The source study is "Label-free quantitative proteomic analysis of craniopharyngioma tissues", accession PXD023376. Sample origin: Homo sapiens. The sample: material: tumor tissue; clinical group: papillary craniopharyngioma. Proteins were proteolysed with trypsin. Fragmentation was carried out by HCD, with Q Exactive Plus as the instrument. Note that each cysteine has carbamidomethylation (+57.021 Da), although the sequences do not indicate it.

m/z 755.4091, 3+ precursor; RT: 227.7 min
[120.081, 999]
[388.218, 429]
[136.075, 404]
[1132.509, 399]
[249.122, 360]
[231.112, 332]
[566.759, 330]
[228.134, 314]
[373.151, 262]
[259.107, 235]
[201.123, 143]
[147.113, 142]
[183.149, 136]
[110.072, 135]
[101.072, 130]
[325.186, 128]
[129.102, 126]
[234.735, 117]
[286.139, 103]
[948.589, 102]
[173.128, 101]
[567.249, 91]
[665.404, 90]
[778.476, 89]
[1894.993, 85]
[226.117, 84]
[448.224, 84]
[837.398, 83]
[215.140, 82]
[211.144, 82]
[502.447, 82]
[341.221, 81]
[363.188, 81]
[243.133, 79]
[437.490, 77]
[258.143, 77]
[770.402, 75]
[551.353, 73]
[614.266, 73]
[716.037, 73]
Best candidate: LNLPINIIGLAPLCENMPSGK, very likely
Elemental formula: C100H170N26O29S2
Calculated mass: 2263.2068 Da
Mass error: -0.6 ppm
Backbone bonds with an ion: 9 of 20
From protein: Cytosol aminopeptidase (LAP3, P28838)
Location: 322-342
Neutral mass: 2263.205 Da
Ion assignments:
[120.081, 999] [unassigned]
[388.218, 429] [y4]
[136.075, 404] [unassigned]
[1132.509, 399] [y10]
[249.122, 360] [unassigned]
[231.112, 332] [unassigned]
[566.759, 330] [y10^2+]
[228.134, 314] [b2]
[373.151, 262] [int(MPSG)]
[259.107, 235] [unassigned]
[201.123, 143] [unassigned]
[147.113, 142] [y1]
[183.149, 136] [unassigned]
[110.072, 135] [unassigned]
[101.072, 130] [unassigned]
[325.186, 128] [int(NLP)]
[129.102, 126] [y1-H2O]
[234.735, 117] [unassigned]
[286.139, 103] [unassigned]
[948.589, 102] [b9]
[173.128, 101] [unassigned]
[567.249, 91] [unassigned]
[665.404, 90] [b6]
[778.476, 89] [b7]
[1894.993, 85] [unassigned]
[226.117, 84] [unassigned]
[448.224, 84] [unassigned]
[837.398, 83] [unassigned]
[215.140, 82] [unassigned]
[211.144, 82] [unassigned]
[502.447, 82] [unassigned]
[341.221, 81] [b3]
[363.188, 81] [unassigned]
[243.133, 79] [unassigned]
[437.490, 77] [unassigned]
[258.143, 77] [unassigned]
[770.402, 75] [unassigned]
[551.353, 73] [b5]
[614.266, 73] [unassigned]
[716.037, 73] [unassigned]